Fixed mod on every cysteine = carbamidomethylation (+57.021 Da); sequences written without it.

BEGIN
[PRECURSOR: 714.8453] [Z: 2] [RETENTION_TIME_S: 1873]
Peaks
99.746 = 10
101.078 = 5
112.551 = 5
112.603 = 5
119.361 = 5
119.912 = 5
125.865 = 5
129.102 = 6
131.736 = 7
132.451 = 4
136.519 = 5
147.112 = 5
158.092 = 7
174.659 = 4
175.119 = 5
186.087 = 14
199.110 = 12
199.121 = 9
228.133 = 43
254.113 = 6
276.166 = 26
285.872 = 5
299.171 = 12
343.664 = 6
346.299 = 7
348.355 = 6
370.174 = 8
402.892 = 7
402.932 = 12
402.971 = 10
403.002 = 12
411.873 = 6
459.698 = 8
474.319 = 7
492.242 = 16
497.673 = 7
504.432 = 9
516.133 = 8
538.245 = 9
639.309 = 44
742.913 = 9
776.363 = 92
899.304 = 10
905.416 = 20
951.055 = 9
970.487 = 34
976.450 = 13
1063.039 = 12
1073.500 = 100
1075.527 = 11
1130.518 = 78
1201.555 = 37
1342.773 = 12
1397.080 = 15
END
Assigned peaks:
175.119: y1
276.166: y2
492.242: y4
639.309: y5
776.363: y6
905.416: y7
976.450: y8
1073.500: y9
1130.518: y10
1201.555: y11
228.133: b2
299.171: b3
158.092: y1-NH3
186.087: NA internal
Peptide: INAGPAEHFSETR, probability 0.99
Molecular formula: C61H93N19O21
Theoretical neutral mass: 1427.6793 Da
Share of listed intensity explained: 60%
Bonds covered: 10 of 12
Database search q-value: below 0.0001
From protein: DUF3800 domain-containing protein (G4LX23)
Location: 41-53
Stretches of unproven order: I1-N2, S10-E11

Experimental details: Origin (species): Schistosoma mansoni. Experimental condition: material: esophageal fragment of adult worm; time: adult, 45 days after mouse infection. Proteins were proteolysed with trypsin. Instrument of acquisition: Q Exactive HF.